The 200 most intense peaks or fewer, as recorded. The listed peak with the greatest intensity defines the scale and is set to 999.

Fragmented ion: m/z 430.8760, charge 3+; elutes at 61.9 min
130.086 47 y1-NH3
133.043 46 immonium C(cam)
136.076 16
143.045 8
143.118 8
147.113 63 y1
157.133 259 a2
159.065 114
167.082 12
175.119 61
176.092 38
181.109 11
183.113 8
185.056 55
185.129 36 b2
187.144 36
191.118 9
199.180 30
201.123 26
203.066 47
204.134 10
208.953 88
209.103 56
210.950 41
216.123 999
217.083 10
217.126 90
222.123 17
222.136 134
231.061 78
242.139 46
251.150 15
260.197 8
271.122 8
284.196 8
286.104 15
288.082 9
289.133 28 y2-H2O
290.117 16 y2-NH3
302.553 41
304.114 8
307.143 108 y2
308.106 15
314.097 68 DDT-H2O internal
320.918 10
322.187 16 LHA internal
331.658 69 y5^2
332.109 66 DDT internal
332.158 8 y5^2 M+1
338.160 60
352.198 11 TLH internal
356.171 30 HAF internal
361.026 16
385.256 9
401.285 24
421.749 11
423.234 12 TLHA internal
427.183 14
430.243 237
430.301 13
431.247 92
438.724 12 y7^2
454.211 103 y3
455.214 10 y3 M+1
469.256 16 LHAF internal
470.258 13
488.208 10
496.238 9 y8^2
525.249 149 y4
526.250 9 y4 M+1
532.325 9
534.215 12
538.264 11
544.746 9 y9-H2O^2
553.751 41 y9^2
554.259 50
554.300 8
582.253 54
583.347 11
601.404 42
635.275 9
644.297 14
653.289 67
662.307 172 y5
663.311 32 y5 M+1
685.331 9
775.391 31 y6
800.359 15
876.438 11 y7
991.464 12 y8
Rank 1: ALDDTLHAFC[Carbamidomethyl]K [99%]
Bond coverage: 9 of 10
Protein match: 3-dehydroquinate synthase, chloroplastic (KK1_012908, A0A151THT1)
Protein positions: 552-562
Neutral mass: 1289.606 Da
Order not shown by the fragments: A1-L2

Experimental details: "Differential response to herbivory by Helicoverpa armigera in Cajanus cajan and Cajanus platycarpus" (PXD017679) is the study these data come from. The sample material stems from Cajanus cajan. Enzyme used for proteolysis: trypsin. Acquisition instrument: Q Exactive HF.